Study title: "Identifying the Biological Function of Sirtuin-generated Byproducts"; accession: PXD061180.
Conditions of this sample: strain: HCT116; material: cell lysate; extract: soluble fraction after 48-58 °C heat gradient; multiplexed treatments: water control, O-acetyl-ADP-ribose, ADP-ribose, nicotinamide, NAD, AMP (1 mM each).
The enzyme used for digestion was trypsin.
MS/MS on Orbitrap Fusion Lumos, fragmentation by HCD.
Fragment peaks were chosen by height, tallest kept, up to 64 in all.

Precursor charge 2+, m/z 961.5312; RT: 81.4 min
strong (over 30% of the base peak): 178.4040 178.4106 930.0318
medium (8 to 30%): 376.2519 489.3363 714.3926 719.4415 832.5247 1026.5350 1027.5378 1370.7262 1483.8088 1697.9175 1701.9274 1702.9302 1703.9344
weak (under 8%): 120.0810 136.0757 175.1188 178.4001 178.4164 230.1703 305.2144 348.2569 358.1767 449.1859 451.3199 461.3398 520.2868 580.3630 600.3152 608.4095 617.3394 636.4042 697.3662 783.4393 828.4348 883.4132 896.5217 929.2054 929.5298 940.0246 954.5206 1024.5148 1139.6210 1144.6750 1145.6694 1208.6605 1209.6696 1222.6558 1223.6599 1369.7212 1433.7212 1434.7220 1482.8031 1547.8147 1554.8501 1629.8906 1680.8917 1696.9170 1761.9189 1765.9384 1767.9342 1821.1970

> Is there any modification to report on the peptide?
The answer is yes: a TMTpro tag on the N-terminus and oxidation on M4.

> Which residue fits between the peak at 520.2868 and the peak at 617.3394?
A gap of 97.0526 fits proline (P), residue mass 97.0528.

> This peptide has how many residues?
14 residues.

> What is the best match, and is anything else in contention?
#1 [TMTpro]-AIFM[Oxidation]IPTNPPPTFR, probability 0.99

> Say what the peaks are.
y1 at 175.12, y4 at 520.29, y5 at 617.34, y6 at 714.39, y7 at 828.43, y9 at 1026.54, y10 at 1139.62, y12 at 1433.72, b1 at 376.25, b2 at 489.34, b3 at 636.40, b4 at 783.44, b5 at 896.52, b8 at 1208.66, y5-NH3 at 600.32, y6-NH3 at 697.37, y11-CH4SO at 1222.66, y12-CH4SO at 1369.72, b4-CH4SO at 719.44, b5-CH4SO at 832.52, b11-NH3 at 1482.80, a1 at 348.26, a2 at 461.34, a3 at 608.41, precursor-CH4SO++ at 929.53, int. M[Oxidation]IP at 358.18, immonium F at 120.08, cleaved tag at 305.21, y9 isotope at 1027.54, b8 isotope at 1209.67, y11-CH4SO isotope at 1223.66